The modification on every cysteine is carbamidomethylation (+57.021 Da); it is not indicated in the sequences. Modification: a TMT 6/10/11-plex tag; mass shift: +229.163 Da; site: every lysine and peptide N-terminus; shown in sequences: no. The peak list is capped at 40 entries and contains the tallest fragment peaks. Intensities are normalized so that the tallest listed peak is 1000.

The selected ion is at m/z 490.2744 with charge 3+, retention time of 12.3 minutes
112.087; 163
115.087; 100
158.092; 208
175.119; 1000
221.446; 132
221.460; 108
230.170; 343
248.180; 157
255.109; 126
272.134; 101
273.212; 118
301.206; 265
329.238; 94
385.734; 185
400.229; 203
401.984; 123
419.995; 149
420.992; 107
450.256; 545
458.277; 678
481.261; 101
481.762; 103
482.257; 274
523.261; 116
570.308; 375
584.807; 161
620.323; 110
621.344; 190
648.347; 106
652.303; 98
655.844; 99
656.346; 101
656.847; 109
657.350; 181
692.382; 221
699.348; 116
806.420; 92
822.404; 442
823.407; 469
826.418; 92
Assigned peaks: 175.119: y1 +R | 400.229: y3 +PQ | 385.734: y6²⁺ +TIR | 450.256: y7²⁺ +E | 584.807: y10²⁺ +PGD | 301.206: b1 +A | 570.308: b4 +PGD | 699.348: b5 +E | 158.092: y1-NH3 | 273.212: a1 | 112.087: immonium R-NH3 | 230.170: tag ion
Likeliest peptide: APGDETIRPQR - firm, 99%
Modified residues: only the fixed ones; Chemical formula: C59[13C]4H106N19[15N]O20; Calculated mass: 1467.7997 Da; Precursor error: +1.1 ppm; Backbone bonds with an ion: 5 of 10; Order taken from the database: P2-D4, T6-R8, P9-Q10

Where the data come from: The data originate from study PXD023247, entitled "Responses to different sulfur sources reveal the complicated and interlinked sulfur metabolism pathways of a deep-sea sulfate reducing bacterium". The biological material was derived from Oceanidesulfovibrio marinus. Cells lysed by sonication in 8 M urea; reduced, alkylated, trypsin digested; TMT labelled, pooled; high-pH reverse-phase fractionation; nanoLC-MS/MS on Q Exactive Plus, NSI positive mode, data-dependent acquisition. Sample conditions: run type: fraction series; strain: CS1; material: cells. The proteins had been digested by trypsin. Instrument used: Q Exactive Plus. Fragmentation used: HCD.